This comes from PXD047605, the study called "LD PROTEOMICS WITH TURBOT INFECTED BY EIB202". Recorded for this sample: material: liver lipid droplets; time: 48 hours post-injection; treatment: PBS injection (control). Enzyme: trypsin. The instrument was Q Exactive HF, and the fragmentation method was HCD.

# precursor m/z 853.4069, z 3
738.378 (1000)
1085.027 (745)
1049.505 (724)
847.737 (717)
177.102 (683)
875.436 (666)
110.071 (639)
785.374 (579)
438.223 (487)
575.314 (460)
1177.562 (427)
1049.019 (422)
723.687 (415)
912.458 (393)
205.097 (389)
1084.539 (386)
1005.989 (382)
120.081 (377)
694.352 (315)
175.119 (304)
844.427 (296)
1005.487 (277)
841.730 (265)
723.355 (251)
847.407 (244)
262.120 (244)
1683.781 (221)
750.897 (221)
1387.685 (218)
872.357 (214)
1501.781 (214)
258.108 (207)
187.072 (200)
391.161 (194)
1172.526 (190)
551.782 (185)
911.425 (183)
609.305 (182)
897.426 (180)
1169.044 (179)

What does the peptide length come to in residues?
A total of 23 residues.

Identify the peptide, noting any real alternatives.
GFGEASGEHWLGLDNLHYLTGER
Posterior probability: 0.99
Could also be: none

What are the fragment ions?
175.119 = y1, 575.314 = y5, 738.378 = y6, 875.436 = y7, 438.223 = y7++, 551.782 = y9++, 609.305 = y10++, 1387.685 = y12, 694.352 = y12++, 750.897 = y13++, 912.458 = y15++, 1005.487 = y17++, 1049.019 = y18++, 1084.539 = y19++, 1177.562 = y21++, 785.374 = y21+++, 205.097 = b2, 262.120 = b3, 391.161 = b4, 872.357 = b9, 1683.781 = b16, 1169.044 = y21-NH3++, 177.102 = a2, 847.407 = precursor-H2O+++, 847.737 = precursor-NH3+++, 187.072 = GE internal, 258.108 = GEA internal, 110.071 = immonium H, 120.081 = immonium F, 1005.989 = y17++ isotope